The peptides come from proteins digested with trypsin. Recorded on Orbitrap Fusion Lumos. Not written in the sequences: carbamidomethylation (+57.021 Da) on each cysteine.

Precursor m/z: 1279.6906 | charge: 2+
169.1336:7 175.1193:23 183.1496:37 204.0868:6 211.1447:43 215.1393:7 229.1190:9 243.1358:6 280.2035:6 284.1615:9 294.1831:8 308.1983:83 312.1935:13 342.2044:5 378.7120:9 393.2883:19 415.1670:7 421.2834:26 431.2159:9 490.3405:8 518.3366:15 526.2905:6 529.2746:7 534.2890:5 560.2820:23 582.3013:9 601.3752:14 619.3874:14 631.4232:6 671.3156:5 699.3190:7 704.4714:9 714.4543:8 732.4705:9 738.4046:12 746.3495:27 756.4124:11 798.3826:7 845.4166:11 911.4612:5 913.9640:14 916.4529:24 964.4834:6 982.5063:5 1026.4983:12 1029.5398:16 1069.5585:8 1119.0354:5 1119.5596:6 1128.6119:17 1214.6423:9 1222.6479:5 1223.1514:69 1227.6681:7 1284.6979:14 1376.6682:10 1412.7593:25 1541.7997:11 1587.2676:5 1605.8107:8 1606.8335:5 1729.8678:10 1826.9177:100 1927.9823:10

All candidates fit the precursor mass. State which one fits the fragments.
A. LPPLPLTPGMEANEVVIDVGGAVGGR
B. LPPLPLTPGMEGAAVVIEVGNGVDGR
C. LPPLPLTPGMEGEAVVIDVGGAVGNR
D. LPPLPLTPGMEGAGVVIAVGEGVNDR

Answer: D

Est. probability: 0.99
Assigned peaks:
| m/z | ion |
|---|---|
| 175.12 | y1 |
| 183.15 | a2 |
| 211.14 | b2 |
| 215.14 | internal LT |
| 280.20 | a3 |
| 294.18 | internal PLT-H2O |
| 308.20 | b3 |
| 312.19 | internal PLT |
| 393.29 | a4 |
| 415.17 | internal PGME |
| 421.28 | b4 |
| 490.34 | a5 |
| 518.34 | b5 |
| 560.28 | y5 |
| 619.39 | internal PPLPLT |
| 631.42 | b6 |
| 671.32 | y6-H2O |
| 704.47 | a7 |
| 714.45 | b7-H2O |
| 732.47 | b7 |
| 746.35 | y7 |
| 845.42 | y8 |
| 913.96 | y19++ |
| 916.45 | y9 |
| 964.48 | y20++ |
| 1029.54 | y10 |
| 1069.56 | y22++ |
| 1128.61 | y11 |
| 1214.64 | y25-NH3++ |
| 1223.15 | y25++ |
| 1227.67 | y12 |
| 1284.70 | y13 |
| 1412.76 | y15 |
| 1541.80 | y16 |
| 1729.87 | y18 |
| 1826.92 | y19 |
| 1927.98 | y20 |